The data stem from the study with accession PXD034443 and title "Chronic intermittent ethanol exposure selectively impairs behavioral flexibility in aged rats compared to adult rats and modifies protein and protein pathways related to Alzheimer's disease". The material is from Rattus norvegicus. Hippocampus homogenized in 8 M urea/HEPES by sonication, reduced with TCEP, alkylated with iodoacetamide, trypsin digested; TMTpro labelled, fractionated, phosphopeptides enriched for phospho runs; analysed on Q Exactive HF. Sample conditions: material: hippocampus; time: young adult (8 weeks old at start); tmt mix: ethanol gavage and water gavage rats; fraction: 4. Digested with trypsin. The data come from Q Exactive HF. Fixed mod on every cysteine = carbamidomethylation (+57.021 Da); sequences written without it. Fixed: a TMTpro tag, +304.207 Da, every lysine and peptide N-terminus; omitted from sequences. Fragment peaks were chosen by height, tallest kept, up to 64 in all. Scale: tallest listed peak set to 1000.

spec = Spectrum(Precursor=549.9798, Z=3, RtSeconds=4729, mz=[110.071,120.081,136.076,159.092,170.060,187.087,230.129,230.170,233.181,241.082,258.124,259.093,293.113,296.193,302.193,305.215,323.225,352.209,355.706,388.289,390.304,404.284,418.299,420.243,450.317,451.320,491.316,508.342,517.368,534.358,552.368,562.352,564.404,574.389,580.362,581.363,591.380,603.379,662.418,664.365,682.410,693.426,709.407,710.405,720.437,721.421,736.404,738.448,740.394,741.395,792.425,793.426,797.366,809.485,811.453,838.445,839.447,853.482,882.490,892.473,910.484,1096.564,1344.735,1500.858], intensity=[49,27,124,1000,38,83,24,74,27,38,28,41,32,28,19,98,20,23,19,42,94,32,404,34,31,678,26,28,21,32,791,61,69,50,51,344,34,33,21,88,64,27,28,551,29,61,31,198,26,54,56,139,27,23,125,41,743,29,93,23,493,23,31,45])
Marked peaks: 451.320 [y1+] | 552.368 [y2+] | 738.448 [y3+] | 809.485 [y4+] | 418.299 [b1+] | 581.363 [b2+] | 710.405 [b3+] | 839.447 [b4+] | 910.484 [b5+] | 1096.564 [b6+] | 534.358 [y2-H2O+] | 720.437 [y3-H2O+] | 721.421 [y3-NH3+] | 892.473 [b5-H2O+] | 390.304 [a1+] | 682.410 [a3+] | 811.453 [a4+] | 882.490 [a5+] | 230.129 [int(AW-CO)] | 241.082 [int(EE-H2O)] | 258.124 [int(AW)] | 259.093 [int(EE)] | 293.113 [int(YE)] | 136.076 [immonium Y] | 159.092 [immonium W] | 305.215 [intact tag]
Best hit: IYEEAWTK
Conf.: 0.99
PTMs: only the fixed ones | Error: +0.6 ppm | Intensity explained: 80% | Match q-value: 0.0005 | Protein match: N(alpha)-acetyltransferase 15, NatA auxiliary subunit (Naa15, D3ZD89) | Residues: 279-286 | Protein's organism: Rattus norvegicus | Neutral mass: 1646.918 Da | Order not shown by the fragments: none